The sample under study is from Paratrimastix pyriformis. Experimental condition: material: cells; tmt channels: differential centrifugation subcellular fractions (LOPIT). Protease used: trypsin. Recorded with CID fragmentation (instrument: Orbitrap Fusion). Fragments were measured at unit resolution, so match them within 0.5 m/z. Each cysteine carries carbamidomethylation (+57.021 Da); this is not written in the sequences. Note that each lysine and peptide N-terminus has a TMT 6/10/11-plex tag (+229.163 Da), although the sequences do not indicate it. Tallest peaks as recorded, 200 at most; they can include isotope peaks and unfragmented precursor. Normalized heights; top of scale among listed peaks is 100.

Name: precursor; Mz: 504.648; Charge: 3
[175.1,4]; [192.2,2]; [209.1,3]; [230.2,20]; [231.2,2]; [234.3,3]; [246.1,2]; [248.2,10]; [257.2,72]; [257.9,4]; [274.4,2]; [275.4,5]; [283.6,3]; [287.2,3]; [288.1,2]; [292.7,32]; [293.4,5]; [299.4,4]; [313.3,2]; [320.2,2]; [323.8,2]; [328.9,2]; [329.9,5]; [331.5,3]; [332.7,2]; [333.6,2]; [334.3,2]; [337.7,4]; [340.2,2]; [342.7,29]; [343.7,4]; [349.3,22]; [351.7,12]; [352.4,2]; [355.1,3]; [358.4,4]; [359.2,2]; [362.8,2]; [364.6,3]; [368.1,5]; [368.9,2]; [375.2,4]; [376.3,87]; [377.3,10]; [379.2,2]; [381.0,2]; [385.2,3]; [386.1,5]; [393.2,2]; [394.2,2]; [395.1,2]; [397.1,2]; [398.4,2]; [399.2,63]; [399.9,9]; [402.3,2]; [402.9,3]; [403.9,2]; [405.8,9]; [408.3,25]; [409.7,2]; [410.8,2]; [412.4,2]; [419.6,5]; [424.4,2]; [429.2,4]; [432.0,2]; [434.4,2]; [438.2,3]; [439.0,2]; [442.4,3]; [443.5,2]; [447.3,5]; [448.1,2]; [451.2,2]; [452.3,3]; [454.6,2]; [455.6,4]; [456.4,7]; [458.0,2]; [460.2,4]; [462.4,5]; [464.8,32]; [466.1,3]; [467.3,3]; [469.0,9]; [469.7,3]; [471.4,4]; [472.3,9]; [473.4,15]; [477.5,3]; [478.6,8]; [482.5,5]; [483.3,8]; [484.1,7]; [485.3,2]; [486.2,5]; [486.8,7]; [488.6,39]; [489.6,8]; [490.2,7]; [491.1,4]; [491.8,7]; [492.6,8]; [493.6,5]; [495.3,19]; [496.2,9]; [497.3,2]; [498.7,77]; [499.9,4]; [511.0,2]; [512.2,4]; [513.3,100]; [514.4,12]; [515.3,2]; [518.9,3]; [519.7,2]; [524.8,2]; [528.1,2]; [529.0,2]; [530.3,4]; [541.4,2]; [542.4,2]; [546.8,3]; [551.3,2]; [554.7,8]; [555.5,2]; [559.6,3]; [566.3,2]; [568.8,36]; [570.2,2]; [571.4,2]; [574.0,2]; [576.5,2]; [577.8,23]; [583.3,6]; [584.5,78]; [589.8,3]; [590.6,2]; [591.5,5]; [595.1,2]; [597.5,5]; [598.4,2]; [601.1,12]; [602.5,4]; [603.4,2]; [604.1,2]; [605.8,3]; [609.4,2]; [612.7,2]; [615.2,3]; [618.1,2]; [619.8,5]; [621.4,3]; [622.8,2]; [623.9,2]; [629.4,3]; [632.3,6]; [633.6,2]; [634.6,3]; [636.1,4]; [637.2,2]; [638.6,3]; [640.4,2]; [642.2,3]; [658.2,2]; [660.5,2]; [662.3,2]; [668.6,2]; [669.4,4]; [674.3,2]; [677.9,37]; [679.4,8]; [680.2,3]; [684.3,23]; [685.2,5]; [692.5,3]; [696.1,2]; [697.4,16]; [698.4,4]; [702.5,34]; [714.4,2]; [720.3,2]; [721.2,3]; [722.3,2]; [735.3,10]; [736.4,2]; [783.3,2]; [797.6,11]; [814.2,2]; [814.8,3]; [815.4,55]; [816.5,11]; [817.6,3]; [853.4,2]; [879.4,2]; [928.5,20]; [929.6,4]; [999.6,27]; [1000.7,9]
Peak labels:
* 376.3 = y1 +K
* 513.3 = y2 +H
* 257.2 = y2^2+
* 584.5 = y3 +A
* 292.7 = y3^2+
* 697.4 = y4 +L
* 349.3 = y4^2+
* 405.8 = y5^2+ +L
* 577.8 = y9^2+
* 429.2 = b2 +QA
* 530.3 = b3 +T
* 702.5 = b5 +AT
* 351.7 = b5^2+
* 815.4 = b6 +L
* 408.3 = b6^2+
* 928.5 = b7 +L
* 464.8 = b7^2+
* 999.6 = b8 +A
* 568.8 = b9^2+ +H
* 495.3 = y2-H2O
* 342.7 = b5-H2O^2+
* 399.2 = b6-H2O^2+
* 498.7 = precursor-H2O^3+
* 377.3 = y1 13C
* 514.4 = y2 13C
* 698.4 = y4 13C
* 816.5 = b6 13C
* 929.6 = b7 13C
* 1000.7 = b8 13C
Possible peptides:
1. QATATLLAHK [confident]
PTMs: only the fixed ones; Calculated mass: 1510.9237 Da; Matched intensity: 57%; Termini: one end was not made by the enzyme; Order not fixed by the main ion series: A4-T5